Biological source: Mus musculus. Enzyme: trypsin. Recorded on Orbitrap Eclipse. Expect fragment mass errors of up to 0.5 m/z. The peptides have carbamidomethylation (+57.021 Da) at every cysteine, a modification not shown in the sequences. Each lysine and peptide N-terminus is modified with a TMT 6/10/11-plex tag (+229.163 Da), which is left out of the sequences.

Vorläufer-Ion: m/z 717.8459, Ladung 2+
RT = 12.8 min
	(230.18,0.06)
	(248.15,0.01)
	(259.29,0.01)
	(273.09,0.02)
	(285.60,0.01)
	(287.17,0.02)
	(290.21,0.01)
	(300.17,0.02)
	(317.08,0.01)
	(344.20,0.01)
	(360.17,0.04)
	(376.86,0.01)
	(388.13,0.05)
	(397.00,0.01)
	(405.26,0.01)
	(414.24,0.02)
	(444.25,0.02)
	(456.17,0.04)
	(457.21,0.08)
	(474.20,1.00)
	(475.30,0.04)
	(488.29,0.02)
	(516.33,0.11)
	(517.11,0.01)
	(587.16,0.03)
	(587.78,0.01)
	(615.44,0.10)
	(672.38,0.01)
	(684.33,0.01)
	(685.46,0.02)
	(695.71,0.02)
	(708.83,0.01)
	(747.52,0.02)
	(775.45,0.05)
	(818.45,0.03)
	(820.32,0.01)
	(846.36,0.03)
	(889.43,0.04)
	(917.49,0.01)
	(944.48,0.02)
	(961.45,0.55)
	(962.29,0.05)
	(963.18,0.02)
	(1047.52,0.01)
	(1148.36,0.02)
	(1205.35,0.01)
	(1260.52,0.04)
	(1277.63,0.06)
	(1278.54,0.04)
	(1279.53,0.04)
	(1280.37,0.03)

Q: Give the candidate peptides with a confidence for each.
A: GTQVCADPSDR 0.99

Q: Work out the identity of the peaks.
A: 474.20 -> y4, 287.17 -> b1, 388.13 -> b2, 516.33 -> b3, 615.44 -> b4, 775.45 -> b5, 846.36 -> b6, 961.45 -> b7, 1260.52 -> b10, 273.09 -> y2-NH3, 456.17 -> y4-H2O, 457.21 -> y4-NH3, 944.48 -> b7-NH3, 818.45 -> a6, 475.30 -> y4 isotope, 962.29 -> b7 isotope

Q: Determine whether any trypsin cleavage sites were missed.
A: Count: 0.